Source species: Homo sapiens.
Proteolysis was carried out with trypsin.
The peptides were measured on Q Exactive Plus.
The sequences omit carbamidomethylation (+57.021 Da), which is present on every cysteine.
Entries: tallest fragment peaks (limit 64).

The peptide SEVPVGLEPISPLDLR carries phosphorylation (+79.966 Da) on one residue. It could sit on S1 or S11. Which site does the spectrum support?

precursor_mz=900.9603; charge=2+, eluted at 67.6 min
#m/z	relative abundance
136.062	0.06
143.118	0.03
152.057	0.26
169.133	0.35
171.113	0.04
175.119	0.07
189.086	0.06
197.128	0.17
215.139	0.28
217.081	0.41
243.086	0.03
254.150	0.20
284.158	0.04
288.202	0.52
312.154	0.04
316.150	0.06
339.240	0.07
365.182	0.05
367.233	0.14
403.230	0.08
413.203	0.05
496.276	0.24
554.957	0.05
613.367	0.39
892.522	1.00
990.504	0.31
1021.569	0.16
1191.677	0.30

Site assignment: S11 (SEVPVGLEPIS(+79.97)PLDLR). Evidence: b2 at 217.081, b3 at 316.150 and y8 at 990.504. Fits S11. Does not fit S1.

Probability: 98%
Peak labels: 175.12 [y1], 288.20 [y2], 403.23 [y3], 613.37 [y5], 990.50 [y8], 217.08 [b2], 316.15 [b3], 413.20 [b4], 892.52 [y8-H3PO4], 1191.68 [y11-H3PO4], 189.09 [a2], 143.12 [int. GL-CO], 169.13 [int. VP-CO], 171.11 [int. GL], 197.13 [int. VP], 254.15 [int. PVG], 367.23 [int. PVGL], 496.28 [int. PVGLE]